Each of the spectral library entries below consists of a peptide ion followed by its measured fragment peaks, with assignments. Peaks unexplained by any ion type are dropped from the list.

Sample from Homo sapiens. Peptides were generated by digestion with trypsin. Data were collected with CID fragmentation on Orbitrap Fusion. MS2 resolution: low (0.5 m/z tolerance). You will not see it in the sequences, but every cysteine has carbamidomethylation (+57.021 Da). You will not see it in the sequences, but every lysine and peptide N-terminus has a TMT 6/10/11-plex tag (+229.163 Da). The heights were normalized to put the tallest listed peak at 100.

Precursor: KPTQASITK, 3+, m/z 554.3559
294.34  22 = b1^2, 376.21  28 = y1, 457.50  63 = b4^2
477.26  65 = y2, 493.00  56 = b5^2, 527.54  21 = b6-18^2
536.61  100 = b6^2, 587.37  35 = b1, 588.39  18 = b1 isotope
590.34  22 = y3, 592.70  16 = b7^2, 643.74  23 = b8^2
677.41  27 = y4, 748.38  21 = y5, 1074.65  13 = y8
Confidence: 99%

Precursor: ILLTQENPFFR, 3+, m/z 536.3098
283.65  8 = y4^2, 390.77  10 = b5-18^2, 405.23  5 = y6^2
460.36  5 = y7-18^2, 464.30  17 = b6^2, 521.36  20 = b7^2
530.47  100 = precursor-18^3, 566.26  35 = y4, 567.26  13 = y4 isotope
569.46  25 = b3, 670.40  12 = b4, 680.36  13 = y5
681.55  5 = y5 isotope, 716.81  5 = b10^2, 798.48  8 = b5
809.45  6 = y6, 927.64  4 = b6
Confidence: 99%